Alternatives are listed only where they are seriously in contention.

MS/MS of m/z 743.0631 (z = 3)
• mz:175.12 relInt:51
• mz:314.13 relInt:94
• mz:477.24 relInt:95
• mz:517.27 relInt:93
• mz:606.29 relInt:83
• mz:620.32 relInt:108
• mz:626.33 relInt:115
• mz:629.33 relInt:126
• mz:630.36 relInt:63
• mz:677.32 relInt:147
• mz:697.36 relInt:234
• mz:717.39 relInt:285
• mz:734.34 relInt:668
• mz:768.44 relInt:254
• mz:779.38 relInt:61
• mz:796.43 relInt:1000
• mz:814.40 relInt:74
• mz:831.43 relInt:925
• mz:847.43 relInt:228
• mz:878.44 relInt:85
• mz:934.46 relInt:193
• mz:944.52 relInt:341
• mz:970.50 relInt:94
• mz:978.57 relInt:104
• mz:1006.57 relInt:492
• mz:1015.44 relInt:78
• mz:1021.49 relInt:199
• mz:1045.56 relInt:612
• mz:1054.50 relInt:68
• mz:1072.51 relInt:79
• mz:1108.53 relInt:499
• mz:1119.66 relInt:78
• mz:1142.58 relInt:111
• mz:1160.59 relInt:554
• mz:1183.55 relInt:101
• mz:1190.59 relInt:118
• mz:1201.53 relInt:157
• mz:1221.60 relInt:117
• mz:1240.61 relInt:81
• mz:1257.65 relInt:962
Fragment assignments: [(175.12, "y1"), (477.24, "y5"), (606.29, "y6"), (626.33, "b6"), (677.32, "y7"), (697.36, "b7"), (734.34, "y8"), (768.44, "a8"), (796.43, "b8"), (847.43, "y9"), (878.44, "y19-H2O++"), (934.46, "y10"), (1006.57, "b10"), (1021.49, "y11"), (1108.53, "y12"), (1119.66, "b11"), (1221.60, "y13")]
ID: RPISGDAVPLLSSSLGAEGGSTR
Est. probability: 0.99
Theoretical neutral mass: 2226.1604 Da; Explained intensity: 46%; Backbone bonds with an ion: 13 of 22; Source protein: Lung seven transmembrane receptor domain-containing protein (BN1205_094070, B6KA68); Position in protein: 232-254; Organism: Toxoplasma gondii; Stretches of unproven order: R1-D6, P9-L10, G19-T22

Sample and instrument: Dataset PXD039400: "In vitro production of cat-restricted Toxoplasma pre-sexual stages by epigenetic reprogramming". Species listed for the study: Homo sapiens and Toxoplasma gondii RH. Recorded for this sample: strain: RH AP2XII-1 mAID / AP2XI-2 mAID; material: infected human foreskin fibroblast cells; genotype: AP2XII-1 and AP2XI-2 conditional double knockdown (auxin-inducible degron); treatment: indole-3-acetic acid (AP2 depletion); time: 48 h; medium: DMEM with 10% fetal bovine serum. Digestion protease: trypsin. The mass spectrometer used for acquisition was Q Exactive HF.